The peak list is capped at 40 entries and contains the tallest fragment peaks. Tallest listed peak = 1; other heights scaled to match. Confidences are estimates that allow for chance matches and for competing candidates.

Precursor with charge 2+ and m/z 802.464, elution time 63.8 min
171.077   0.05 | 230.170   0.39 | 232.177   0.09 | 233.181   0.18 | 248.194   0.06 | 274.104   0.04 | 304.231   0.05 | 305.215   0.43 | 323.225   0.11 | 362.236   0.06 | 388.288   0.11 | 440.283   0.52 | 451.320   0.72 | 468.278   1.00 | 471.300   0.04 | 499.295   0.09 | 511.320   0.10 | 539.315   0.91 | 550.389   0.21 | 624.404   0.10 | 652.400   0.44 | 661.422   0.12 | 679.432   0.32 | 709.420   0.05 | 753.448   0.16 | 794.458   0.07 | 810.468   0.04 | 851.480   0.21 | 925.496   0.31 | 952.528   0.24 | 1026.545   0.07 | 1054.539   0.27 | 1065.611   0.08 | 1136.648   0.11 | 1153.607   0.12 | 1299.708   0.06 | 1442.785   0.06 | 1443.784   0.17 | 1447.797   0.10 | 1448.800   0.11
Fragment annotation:
451.32 → y1
550.39 → y2
679.43 → y3
794.46 → y4
851.48 → y5
952.53 → y6
1065.61 → y7
1136.65 → y8
468.28 → b1
539.32 → b2
652.40 → b3
753.45 → b4
810.47 → b5
925.50 → b6
1054.54 → b7
1153.61 → b8
661.42 → y3-H2O
440.28 → a1
511.32 → a2
624.40 → a3
1026.55 → a7
274.10 → internal TGD
305.22 → intact tag
Interpretation: (tmtpro)-YALTGDEVK(tmtpro) (confidence 0.99)
Mods: a TMTpro tag on the N-terminus and a TMTpro tag on K9
Theoretical neutral mass: 1602.9114 Da
Explained intensity: 79%
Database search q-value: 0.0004
Measured neutral mass: 1602.913 Da

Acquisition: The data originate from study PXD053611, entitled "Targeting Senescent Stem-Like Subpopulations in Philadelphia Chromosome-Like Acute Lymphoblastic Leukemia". Sample origin: Mus musculus. Sample conditions: run type: fraction series; material: leukemia cells from xenograft; health: CRLF2-rearranged Ph-like B-cell acute lymphoblastic leukemia; treatment: ruxolitinib in vivo; extract: TiO2 phosphopeptide enrichment; mixed channels: ruxolitinib 0, 3, 7, 28, 56 days in two xenograft models; fraction: 19. Proteolytic enzyme: trypsin. Instrument used: Q Exactive HF. Fragmentation used: HCD.